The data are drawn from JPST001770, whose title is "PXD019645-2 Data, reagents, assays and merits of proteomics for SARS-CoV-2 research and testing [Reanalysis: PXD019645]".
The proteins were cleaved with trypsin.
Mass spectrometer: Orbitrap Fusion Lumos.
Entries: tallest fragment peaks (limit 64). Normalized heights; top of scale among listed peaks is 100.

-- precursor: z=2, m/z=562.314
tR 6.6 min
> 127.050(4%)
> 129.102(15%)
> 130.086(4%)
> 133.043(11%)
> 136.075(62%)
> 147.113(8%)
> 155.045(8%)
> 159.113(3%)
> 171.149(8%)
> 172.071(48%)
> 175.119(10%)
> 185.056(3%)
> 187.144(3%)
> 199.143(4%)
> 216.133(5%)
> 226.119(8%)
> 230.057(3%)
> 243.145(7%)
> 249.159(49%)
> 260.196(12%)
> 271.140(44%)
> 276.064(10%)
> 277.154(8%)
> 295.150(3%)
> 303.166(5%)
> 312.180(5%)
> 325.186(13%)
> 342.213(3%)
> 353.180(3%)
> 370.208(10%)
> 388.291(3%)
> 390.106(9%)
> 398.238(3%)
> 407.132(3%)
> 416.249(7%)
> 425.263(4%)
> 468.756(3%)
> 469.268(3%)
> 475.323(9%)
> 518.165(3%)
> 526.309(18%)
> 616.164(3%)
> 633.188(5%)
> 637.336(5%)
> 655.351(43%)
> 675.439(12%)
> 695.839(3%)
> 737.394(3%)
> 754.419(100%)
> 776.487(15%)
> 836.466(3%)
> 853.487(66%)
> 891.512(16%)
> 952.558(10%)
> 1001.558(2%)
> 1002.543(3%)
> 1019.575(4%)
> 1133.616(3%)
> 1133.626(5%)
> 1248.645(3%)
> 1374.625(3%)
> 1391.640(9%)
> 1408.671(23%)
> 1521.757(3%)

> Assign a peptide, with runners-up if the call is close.
GNVVVETLHR, probability 99%

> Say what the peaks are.
155.045 b2-NH3 | 171.149 int. VV-CO | 172.071 b2 | 175.119 y1 | 199.143 int. VV | 243.145 a3 | 271.140 b3 | 295.150 y2-NH3 | 312.180 y2 | 342.213 a4 | 353.180 b4-NH3 | 370.208 b4 | 425.263 y3 | 526.309 y4 | 637.336 y5-H2O | 655.351 y5 | 737.394 y6-NH3 | 754.419 y6 | 836.466 y7-NH3 | 853.487 y7 | 952.558 y8
Likely co-fragmented peptide: YIC(cam)DNQDTISSKLK/3 at m/z 562.28, with 147.113 y1 | 260.196 y2 | 277.154 b2 | 388.291 y3 | 475.323 y4 | 675.439 y6 | 776.487 y7 | 891.512 y8 | 1019.575 y9 | 1133.616 y10 | 1248.645 y11 | 1408.671 y12 | 1521.757 y13